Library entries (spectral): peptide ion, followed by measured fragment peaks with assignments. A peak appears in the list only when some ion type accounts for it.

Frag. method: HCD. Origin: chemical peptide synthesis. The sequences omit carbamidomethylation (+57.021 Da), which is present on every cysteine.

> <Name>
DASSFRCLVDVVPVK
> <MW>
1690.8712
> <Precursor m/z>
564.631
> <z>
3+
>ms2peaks
120.08 : 11 "imm F"
129.10 : 32 "y(1)-H2O"
130.09 : 18 "y(1)-NH3"
147.11 : 41 "y(1)"
159.08 : 97 "a(2)"
169.13 : 33 "internal-VP-CO"
187.07 : 32 "b(2)"
187.11 : 7 "internal-VD-CO"
197.13 : 26 "internal-VP"
215.10 : 9 "internal-VD"
246.18 : 16 "y(2)"
256.09 : 6 "b(3)-H2O"
274.10 : 3 "b(3)"
314.17 : 6 "internal-VDV"
325.22 : 4 "y(3)-H2O"
343.23 : 100 "y(3)"
442.30 : 11 "y(4)"
478.24 : 5 "internal-SSFR"
541.37 : 6 "y(5)"
656.40 : 15 "y(6)"
664.31 : 6 "b(6)"
753.41 : 5 "y(13)(2+)"
755.46 : 4 "y(7)"
796.34 : 5 "a(7)"
824.33 : 7 "b(7)"
909.42 : 7 "a(8)"
937.42 : 5 "b(8)"
$$$$
Probability correct: 99%

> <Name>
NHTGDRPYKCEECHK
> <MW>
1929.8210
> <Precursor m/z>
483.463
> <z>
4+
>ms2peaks
110.07 : 95 "imm H"
129.10 : 100 "y(1)-H2O"
130.09 : 35 "y(1)-NH3"
133.04 : 21 "imm C(cam)"
147.11 : 40 "y(1)"
235.08 : 64 "b(2)-NH3"
252.11 : 77 "b(2)"
266.16 : 14 "y(2)-H2O"
284.17 : 18 "y(2)"
431.66 : 16 "y(6)(2+)"
444.20 : 26 "y(3)"
454.95 : 19 "y(14)(4+)"
455.20 : 27 "y(14)(4+) 13C"
478.96 : 21 "parent-H2O(4+)"
479.21 : 65 "parent-NH3(4+)"
479.46 : 39 "parent-NH3(4+) 13C"
555.24 : 25 "y(4)-H2O"
560.58 : 45 "y(13)(3+)"
573.24 : 25 "y(4)"
625.77 : 15 "y(9)(2+)"
702.29 : 14 "y(5)"
862.32 : 15 "y(6)"
$$$$
Probability correct: 99%

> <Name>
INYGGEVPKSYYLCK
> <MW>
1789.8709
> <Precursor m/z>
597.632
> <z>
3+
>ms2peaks
115.05 : 6 "internal-GG"
129.10 : 22 "y(1)-H2O"
130.09 : 9 "y(1)-NH3"
133.04 : 10 "imm C(cam)"
136.08 : 37 "imm Y"
147.11 : 15 "y(1)"
187.07 : 13 "internal-GE"
200.14 : 13 "a(2)"
211.11 : 22 "b(2)-NH3"
221.09 : 7 "internal-YG"
226.16 : 23 "internal-PK"
228.13 : 46 "b(2)"
244.09 : 28 "internal-GGE"
250.12 : 32 "internal-NY-CO"
278.11 : 21 "internal-NY"
286.14 : 4 "internal-GEV"
289.13 : 9 "y(2)-H2O"
290.12 : 5 "y(2)-NH3"
307.14 : 56 "y(2)"
335.13 : 4 "internal-NYG"
343.16 : 12 "internal-GGEV"
407.16 : 24 "internal-YGGE"
414.17 : 8 "internal-SYY"
420.23 : 16 "y(3)"
529.77 : 32 "y(8)(2+)"
579.30 : 8 "y(9)(2+)"
583.29 : 14 "y(4)"
639.31 : 19 "internal-PKSYY"
672.34 : 11 "y(11)(2+)"
700.85 : 28 "y(12)(2+)"
746.35 : 10 "y(5)"
752.40 : 38 "internal-PKSYYL"
782.38 : 29 "y(13)(2+)"
830.89 : 15 "y(14)-NH3(2+)"
833.39 : 28 "y(6)"
839.40 : 14 "y(14)(2+)"
961.48 : 9 "y(7)"
1040.53 : 5 "y(8)-H2O"
1058.53 : 100 "y(8)"
1157.60 : 9 "y(9)"
1343.67 : 4 "y(11)"
1400.69 : 10 "y(12)"
$$$$
Probability correct: 99%

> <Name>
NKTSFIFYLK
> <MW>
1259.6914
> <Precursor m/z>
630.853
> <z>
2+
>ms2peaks
120.08 : 10 "imm F"
129.10 : 89 "y(1)-H2O"
130.09 : 14 "y(1)-NH3"
136.08 : 20 "imm Y"
147.11 : 32 "y(1)"
225.13 : 10 "b(2)-H2O"
226.12 : 49 "b(2)-NH3"
242.19 : 5 "y(2)-H2O"
243.14 : 39 "b(2)"
260.20 : 27 "y(2)"
261.16 : 5 "internal-FI"
311.14 : 6 "internal-FY"
318.14 : 6 "internal-TSF-H2O"
326.18 : 5 "b(3)-H2O"
327.17 : 6 "b(3)-NH3"
336.16 : 8 "internal-TSF"
344.19 : 16 "b(3)"
348.19 : 8 "internal-SFI"
423.26 : 29 "y(3)"
431.23 : 7 "b(4)"
449.24 : 8 "internal-TSFI"
495.26 : 7 "internal-SFIF"
565.32 : 4 "y(9)-NH3(2+)"
570.33 : 35 "y(4)"
573.83 : 14 "y(9)(2+)"
578.29 : 9 "b(5)"
621.85 : 11 "parent-H2O(2+)"
622.34 : 22 "parent-NH3(2+)"
683.41 : 12 "y(5)"
691.38 : 7 "b(6)"
821.43 : 4 "b(7)-NH3"
830.48 : 15 "y(6)"
838.44 : 10 "b(7)"
917.51 : 54 "y(7)"
983.50 : 4 "b(8)-H2O"
984.49 : 4 "b(8)-NH3"
1000.55 : 12 "y(8)-H2O"
1018.56 : 100 "y(8)"
$$$$
Probability correct: 99%